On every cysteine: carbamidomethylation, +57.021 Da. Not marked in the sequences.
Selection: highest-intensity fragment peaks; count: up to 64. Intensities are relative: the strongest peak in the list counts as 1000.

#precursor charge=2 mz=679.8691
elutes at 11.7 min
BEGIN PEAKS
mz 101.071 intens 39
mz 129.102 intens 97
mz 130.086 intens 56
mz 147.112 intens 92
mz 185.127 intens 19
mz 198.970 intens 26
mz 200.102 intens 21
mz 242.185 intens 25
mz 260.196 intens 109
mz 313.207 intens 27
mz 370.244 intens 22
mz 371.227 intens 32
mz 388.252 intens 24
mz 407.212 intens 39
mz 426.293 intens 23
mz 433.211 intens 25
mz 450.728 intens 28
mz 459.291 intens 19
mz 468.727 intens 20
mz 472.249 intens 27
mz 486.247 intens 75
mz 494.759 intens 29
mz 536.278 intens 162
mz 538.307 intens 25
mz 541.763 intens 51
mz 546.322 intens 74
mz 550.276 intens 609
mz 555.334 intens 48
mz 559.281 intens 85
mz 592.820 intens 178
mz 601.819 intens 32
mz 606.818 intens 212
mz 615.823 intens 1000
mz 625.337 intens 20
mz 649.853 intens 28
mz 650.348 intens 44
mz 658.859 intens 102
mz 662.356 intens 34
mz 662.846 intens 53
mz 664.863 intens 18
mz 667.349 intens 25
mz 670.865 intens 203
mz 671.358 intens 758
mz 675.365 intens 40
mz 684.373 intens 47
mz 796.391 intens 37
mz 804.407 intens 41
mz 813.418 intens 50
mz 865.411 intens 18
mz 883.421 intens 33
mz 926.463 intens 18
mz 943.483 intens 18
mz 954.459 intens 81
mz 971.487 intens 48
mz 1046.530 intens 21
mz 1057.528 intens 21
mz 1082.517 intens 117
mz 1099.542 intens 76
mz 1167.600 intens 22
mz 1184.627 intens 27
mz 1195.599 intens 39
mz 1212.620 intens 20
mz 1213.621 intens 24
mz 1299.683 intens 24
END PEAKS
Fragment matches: 147.112 = y1 +K; 260.196 = y2 +L; 388.252 = y3 +Q; 459.291 = y4 +A; 546.322 = y5 +S; 675.365 = y6 +E; 804.407 = y7 +E; 1046.530 = y9 +LE; 601.819 = y10++ +R; 313.207 = b2 +RR; 426.293 = b3 +L; 555.334 = b4 +E; 684.373 = b5 +E; 813.418 = b6 +E; 407.212 = b6++; 450.728 = b7++ +S; 971.487 = b8 +A; 486.247 = b8++; 1099.542 = b9 +Q; 550.276 = b9++; 1212.620 = b10 +L; 606.818 = b10++; 129.102 = y1-H2O; 130.086 = y1-NH3; 242.185 = y2-H2O; 370.244 = y3-H2O; 371.227 = y3-NH3; 1184.627 = y10-H2O; 592.820 = y10-H2O++; 538.307 = b4-NH3; 667.349 = b5-NH3; 796.391 = b6-NH3; 883.421 = b7-NH3; 954.459 = b8-NH3; 1082.517 = b9-NH3; 541.763 = b9-NH3++; 1195.599 = b10-NH3; 670.865 = precursor-H2O++; 671.358 = precursor-NH3++; 200.102 = int AQ; 101.071 = immonium Q; 1213.621 = b10 iso1
First choice: RRLEEESAQLK
Match confidence: 0.99
Elemental formula: C56H99N19O20
Calculated monoisotopic mass: 1357.7314 Da
Precursor error: -5.7 ppm
Bond coverage: 10 of 10
Protein's organism: Homo sapiens
Residues the ladder does not order: none

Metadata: The specimen is from Homo sapiens. The digesting enzyme was trypsin. The experiment used HCD for fragmentation.